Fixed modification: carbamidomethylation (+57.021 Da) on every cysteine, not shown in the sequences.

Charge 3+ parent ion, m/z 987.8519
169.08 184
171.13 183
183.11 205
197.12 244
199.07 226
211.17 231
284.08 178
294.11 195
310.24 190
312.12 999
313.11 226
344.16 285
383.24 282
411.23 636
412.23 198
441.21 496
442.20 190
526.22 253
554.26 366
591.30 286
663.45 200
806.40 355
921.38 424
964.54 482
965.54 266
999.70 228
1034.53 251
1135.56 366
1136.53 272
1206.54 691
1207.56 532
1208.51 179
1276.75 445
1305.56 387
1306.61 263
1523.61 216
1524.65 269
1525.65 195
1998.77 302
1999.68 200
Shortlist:
#1 TPIVPVEDLPYTLSMVATIDSQHGIEK[Label:13C(6)15N(2)] (confidence 0.99)
Modified residues: a heavy SILAC label on K27
Formula: C126[13C]6H213N29[15N]2O43S
Calculated mass: 2960.5296 Da
Precursor error: +1.4 ppm
Bonds covered: 14 of 26
Protein match: von Willebrand factor A domain-containing protein 5A (VWA5A, O00534)
Residues: 168-194
Observed mass: 2960.534 Da
Peak identities:
171.13: a2
199.07: b2
284.08: y2
294.11: b3-H2O
312.12: b3
383.24: a4
411.23: b4
412.23: b4 M+1
591.30: y5
663.45: b12²⁺
806.40: y7
921.38: y8
964.54: b9 or b18²⁺
999.70: y18²⁺
1034.53: y9
1135.56: y10
1136.53: y10 M+1
1206.54: y11
1207.56: y11 M+1
1305.56: y12
1306.61: y12 M+1
1523.61: y14

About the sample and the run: In terms of species, the sample is from Homo sapiens. Measured on Orbitrap Fusion. Low-resolution MS/MS; allow 0.5 m/z on fragment masses.